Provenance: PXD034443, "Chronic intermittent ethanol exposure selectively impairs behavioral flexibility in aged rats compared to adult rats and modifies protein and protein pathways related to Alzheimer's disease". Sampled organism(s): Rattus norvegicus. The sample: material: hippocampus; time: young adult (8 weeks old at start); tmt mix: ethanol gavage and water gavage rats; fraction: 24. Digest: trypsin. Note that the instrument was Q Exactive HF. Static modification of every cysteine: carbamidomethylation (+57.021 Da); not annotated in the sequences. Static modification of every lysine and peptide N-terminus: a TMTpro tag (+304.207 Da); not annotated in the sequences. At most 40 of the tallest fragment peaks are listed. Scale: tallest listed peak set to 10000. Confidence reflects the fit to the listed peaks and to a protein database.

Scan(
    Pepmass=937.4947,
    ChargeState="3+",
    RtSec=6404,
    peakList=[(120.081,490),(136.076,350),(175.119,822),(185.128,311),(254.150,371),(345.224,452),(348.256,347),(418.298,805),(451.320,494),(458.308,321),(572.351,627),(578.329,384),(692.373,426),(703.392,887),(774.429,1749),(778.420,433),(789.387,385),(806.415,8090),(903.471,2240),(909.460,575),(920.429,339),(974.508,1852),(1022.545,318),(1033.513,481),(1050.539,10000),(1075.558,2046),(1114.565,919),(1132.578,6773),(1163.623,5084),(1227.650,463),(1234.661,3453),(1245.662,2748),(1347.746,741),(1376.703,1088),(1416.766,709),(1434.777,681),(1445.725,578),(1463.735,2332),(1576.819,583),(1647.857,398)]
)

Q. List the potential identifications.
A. ICNNMLLAISMIGTAEAMNLGIR (confidence 0.99)

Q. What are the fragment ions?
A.
1050.54  b6
806.42  b4
1132.58  y11
1163.62  b7
1234.66  b8
1245.66  y12
1463.74  y14
903.47  y8
1075.56  y10
974.51  y9
774.43  y7
1376.70  y13
1114.57  y11-H2O
703.39  y6
175.12  y1
418.30  b1
1347.75  b9
1416.77  b10-H2O
1434.78  b10
572.35  y5
1576.82  y15
1445.73  y14-H2O
1033.51  b6-NH3
1227.65  y12-H2O
345.22  y3
778.42  a4
692.37  b3
1647.86  y16
789.39  b4-NH3
578.33  b2
920.43  b5-NH3
458.31  y4
1022.55  a6
185.13  int(LA)